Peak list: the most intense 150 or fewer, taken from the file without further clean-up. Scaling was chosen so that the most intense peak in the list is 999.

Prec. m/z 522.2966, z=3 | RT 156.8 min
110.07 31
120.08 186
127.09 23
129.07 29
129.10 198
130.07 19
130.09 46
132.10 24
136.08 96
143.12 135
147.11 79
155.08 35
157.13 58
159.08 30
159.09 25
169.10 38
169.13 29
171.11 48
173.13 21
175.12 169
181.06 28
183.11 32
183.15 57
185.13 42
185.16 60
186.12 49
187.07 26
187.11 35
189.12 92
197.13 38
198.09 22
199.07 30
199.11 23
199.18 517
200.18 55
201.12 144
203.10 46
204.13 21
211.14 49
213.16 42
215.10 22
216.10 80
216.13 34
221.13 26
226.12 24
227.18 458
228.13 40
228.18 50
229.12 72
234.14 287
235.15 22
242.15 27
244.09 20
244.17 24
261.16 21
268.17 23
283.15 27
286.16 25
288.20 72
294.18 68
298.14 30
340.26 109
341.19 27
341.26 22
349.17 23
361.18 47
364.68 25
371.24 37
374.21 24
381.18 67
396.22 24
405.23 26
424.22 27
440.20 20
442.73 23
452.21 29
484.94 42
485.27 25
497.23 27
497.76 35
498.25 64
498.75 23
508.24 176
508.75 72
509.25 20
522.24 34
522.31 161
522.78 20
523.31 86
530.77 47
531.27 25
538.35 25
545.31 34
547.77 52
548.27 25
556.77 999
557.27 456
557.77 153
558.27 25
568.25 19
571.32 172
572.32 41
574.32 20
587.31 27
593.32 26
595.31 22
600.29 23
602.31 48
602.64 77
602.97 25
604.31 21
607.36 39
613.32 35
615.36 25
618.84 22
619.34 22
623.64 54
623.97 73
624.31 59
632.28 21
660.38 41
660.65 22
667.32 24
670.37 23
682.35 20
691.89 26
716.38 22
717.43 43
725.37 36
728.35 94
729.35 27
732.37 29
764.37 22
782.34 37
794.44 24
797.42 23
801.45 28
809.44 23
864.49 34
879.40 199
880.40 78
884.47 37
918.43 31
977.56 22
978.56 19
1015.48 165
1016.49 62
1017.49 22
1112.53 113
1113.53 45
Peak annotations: 556.77 [y10++], 199.18 [a2], 227.18 [b2], 557.27 [y10++ iso1], 234.14 [y2], 129.10 [y1-H2O], 120.08 [imm F], 508.24 [y9++], 1015.48 [y9], 557.77 [y10++ iso2], 1112.53 [y10], 340.26 [b3], 147.11 [y1], 508.75 [y9++ iso1], 381.18 [int PPGE], 1016.49 [y9 iso1], 183.15 [int LP-CO], 200.18 [a2 iso1], 547.77 [y10-H2O++], 228.18 [b2 iso1], 211.14 [int LP], 130.09 [y1-NH3], 1113.53 [y10 iso1], 155.08 [int PG], 613.32 [y11++], 187.11 [int VD-CO], 216.13 [y2-H2O], 110.07 [imm H], 918.43 [y8], 159.08 [int GE-CO], 732.37 [y6], 187.07 [int GE], 558.27 [y10++ iso3], 548.27 [y10-H2O++ iso1], 667.32 [int PGEHFV], 127.09 [int PG-CO], 349.17 [y3], 341.26 [b3 iso1], 1017.49 [y9 iso2], 235.15 [y2 iso1], 215.10 [int VD], 595.31 [y5], 604.31 [y11-H2O++], 509.25 [y9++ iso2], 568.25 [int PGEHF]
Candidate: ILLLPPGEHFVDSK - 99%
Modifications: none | Formula: C74H117N17O20 | Precursor mass error: +1.2 ppm | Matched intensity: 52% | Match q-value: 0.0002 | Precursor neutral mass: 1563.868 Da

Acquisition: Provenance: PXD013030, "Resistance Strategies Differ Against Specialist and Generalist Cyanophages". Experimental condition: organism: Synechococcus; treatment: uninfected. The protease used was trypsin. Acquisition details: instrument Q Exactive, fragmentation HCD.